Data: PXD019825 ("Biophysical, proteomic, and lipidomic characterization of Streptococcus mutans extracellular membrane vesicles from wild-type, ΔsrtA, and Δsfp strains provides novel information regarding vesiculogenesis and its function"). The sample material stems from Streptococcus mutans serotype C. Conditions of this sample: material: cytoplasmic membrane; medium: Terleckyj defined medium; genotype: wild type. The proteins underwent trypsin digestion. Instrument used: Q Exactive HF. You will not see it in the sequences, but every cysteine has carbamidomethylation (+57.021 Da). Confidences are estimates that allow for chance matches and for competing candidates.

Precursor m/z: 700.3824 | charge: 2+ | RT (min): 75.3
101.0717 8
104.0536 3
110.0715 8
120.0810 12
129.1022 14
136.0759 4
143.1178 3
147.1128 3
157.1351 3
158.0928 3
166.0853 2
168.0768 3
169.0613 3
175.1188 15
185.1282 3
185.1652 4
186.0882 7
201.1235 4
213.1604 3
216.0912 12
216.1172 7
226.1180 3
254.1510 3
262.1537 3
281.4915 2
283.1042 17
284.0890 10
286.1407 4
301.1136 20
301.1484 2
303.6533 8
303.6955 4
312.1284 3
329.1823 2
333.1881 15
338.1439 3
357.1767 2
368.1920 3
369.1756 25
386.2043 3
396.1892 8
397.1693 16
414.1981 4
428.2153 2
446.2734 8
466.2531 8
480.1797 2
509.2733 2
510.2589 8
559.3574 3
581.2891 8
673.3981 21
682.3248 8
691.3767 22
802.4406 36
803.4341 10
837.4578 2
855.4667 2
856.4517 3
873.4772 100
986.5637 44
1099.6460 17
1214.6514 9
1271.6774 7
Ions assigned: 175.1188 y1 +R; 262.1537 y2 +S; 333.1881 y3 +A; 446.2734 y4 +I; 559.3574 y5 +L; 673.3981 y6 +N; 802.4406 y7 +E; 873.4772 y8 +A; 986.5637 y9 +L; 1099.6460 y10 +L; 186.0882 b2 +QG; 301.1136 b3 +D; 414.1981 b4 +L; 855.4667 y8-18; 856.4517 y8-17; 168.0768 b2-18; 169.0613 b2-17; 283.1042 b3-18; 284.0890 b3-17; 396.1892 b4-18; 397.1693 b4-17; 509.2733 b5-18; 510.2589 b5-17; 581.2891 b6-17; 101.0717 a1; 158.0928 a2; 386.2043 a4; 691.3767 prec-18^2; 157.1351 internal LA-28; 185.1282 internal LA; 286.1407 internal GDL; 357.1767 internal ENL; 428.2153 internal LAEN
Rank 1: QGDLLAENLIASR (high)
Chemical formula: C59H102N18O21; Calculated monoisotopic mass: 1398.7467 Da; Mass error: +2.5 ppm; Intensity explained: 70%; Bond coverage: 11 of 12; From protein: Endonuclease MutS2 (mutS2, Q8DSD1); Position in protein: 176-188; Species: Streptococcus mutans; Observed mass: 1398.750 Da; Order not shown by the fragments: Q1-G2